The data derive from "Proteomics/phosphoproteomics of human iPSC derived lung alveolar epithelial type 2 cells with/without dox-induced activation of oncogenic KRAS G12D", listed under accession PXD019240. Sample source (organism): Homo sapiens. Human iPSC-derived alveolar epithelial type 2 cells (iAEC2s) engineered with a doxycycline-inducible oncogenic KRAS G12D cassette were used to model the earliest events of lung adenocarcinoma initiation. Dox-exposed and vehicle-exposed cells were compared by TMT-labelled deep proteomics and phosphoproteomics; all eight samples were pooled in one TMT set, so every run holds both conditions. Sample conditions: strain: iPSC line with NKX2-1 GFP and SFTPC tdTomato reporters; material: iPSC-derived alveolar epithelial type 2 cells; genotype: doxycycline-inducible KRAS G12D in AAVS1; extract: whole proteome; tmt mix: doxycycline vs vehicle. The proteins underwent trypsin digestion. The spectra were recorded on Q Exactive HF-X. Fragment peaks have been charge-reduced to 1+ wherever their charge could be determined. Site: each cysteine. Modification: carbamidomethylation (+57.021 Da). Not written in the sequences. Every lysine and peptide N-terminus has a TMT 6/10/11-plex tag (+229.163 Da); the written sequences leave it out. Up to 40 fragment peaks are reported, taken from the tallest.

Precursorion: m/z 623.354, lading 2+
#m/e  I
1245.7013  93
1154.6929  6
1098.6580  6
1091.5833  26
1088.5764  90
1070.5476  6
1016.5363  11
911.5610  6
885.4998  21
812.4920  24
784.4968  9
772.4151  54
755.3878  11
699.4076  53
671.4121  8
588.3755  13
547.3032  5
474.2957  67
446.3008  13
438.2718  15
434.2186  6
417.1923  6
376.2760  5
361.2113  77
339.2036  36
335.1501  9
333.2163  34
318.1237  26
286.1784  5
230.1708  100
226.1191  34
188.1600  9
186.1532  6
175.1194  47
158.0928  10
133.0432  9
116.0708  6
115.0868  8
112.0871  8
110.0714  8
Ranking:
- MLPQLVCR 99%
Molecular formula: C51[13C]4H97N14[15N]O13S2
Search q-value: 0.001
Precursor neutral mass: 1244.693 Da
Annotated peaks: imm(R-17) = 112.0871; imm(C(cam)) = 133.0432; y1-17 = 158.0928; y1 = 175.1194; int PQ = 226.1191; intact tag = 230.1708; y2-17 = 318.1237; a1 = 333.2163; y2 = 335.1501; int LPQ = 339.2036; b1 = 361.2113; y3-17 = 417.1923; y3 = 434.2186; int PQLV = 438.2718; a2 = 446.3008; b2 = 474.2957; y4 = 547.3032; a4 = 671.4121; b4 = 699.4076; y6-17 = 755.3878; y6 = 772.4151; a5 = 784.4968; b5 = 812.4920; y7 = 885.4998; b6 = 911.5610; precursor = 1245.7013